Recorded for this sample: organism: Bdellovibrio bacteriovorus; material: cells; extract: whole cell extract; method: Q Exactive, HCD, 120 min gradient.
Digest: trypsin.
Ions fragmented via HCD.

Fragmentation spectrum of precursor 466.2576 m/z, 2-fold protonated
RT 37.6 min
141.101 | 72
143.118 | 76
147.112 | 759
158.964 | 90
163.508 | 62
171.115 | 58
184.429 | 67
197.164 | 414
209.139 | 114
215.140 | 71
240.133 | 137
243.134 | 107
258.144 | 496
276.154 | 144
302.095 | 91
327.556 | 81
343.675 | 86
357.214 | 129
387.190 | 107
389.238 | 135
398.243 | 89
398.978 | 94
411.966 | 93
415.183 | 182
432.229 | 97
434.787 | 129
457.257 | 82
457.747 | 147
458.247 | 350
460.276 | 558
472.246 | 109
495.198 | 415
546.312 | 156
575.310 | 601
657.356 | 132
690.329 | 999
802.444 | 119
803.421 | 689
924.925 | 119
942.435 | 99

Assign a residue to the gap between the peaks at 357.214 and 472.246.
Spacing 115.032 -> aspartate (D), residue mass 115.027.

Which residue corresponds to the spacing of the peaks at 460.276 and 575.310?
Observed difference: 115.034. Matching residue: aspartate (D). Residue mass: 115.027.

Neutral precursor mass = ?
930.501 Da; that is (m/z − 1.00728) times 2.

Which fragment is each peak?
y1 +K at 147.112, y3 +EL at 389.238, y4 +A at 460.276, y5 +D at 575.310, y7 +VE at 803.421, b3 +KVE at 357.214, b4 +D at 472.246, y6-H2O(2+) at 343.675, precursor-H2O(2+) at 457.257, precursor-NH3(2+) at 457.747, int. VEDA at 415.183

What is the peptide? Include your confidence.
1. KVEDAELK (90%)

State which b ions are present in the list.
b3 and b4.

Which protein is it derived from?
Peptidase M24 (AZI86_05815, A0A150WQ56, Bdellovibrio bacteriovorus), residues 37 to 44.

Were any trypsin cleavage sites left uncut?
Missed cleavages: 1; C-terminal to K1.

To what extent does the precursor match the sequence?
Calc. m/z 466.2584, error -1.7 ppm.